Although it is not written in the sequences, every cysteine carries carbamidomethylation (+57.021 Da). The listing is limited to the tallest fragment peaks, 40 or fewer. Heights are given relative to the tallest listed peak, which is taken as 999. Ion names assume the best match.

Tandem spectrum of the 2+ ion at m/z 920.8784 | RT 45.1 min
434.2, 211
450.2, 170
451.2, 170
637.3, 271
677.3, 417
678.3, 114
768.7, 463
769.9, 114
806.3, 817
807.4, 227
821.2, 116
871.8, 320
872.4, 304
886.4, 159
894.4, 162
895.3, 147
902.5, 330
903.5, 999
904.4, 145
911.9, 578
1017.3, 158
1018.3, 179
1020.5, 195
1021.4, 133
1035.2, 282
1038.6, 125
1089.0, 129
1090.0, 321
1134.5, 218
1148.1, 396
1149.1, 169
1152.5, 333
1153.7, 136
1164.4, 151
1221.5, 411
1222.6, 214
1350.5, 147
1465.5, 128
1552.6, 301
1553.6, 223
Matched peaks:
| m/z | ion |
|---|---|
| 434.2 | y4 |
| 677.3 | y6 |
| 806.3 | y7 |
| 1020.5 | y9 |
| 1134.5 | y10 |
| 1221.5 | y11 |
| 1350.5 | y12 |
| 1465.5 | y13 |
| 1552.6 | y14 |
| 821.2 | b7 |
| 1035.2 | b9 |
| 1164.4 | b10 |
| 451.2 | y8-H2O++ |
| 1017.3 | b9-H2O |
| 1018.3 | b9-NH3 |
| 911.9 | prec-H2O++ |
| 678.3 | y6 M+1 |
| 807.4 | y7 M+1 |
| 1021.4 | y9 M+1 |
| 1222.6 | y11 M+1 |
| 1553.6 | y14 M+1 |
Rank 1: CQSDESNTIENETEGK
Estimated confidence: 99%
Not ruled out: -
Modifications: only the fixed ones
Elemental formula: C70H113N21O35S
Theoretical neutral mass: 1839.7429 Da
Intensity explained: 51%
Protein: Novel STAND NTPase 3 domain-containing protein (A0A8W8N5I3)
Location: 367-382
Organism: Magallana gigas
Neutral mass: 1839.742 Da

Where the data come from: The sample comes from Magallana gigas. Experimental condition: material: gill mitochondria; extract: phosphoprotein-enriched mitochondrial proteins. The proteins had been digested by trypsin. Peptides were fragmented with CID. Fragments were measured at unit resolution, so match them within 0.5 m/z.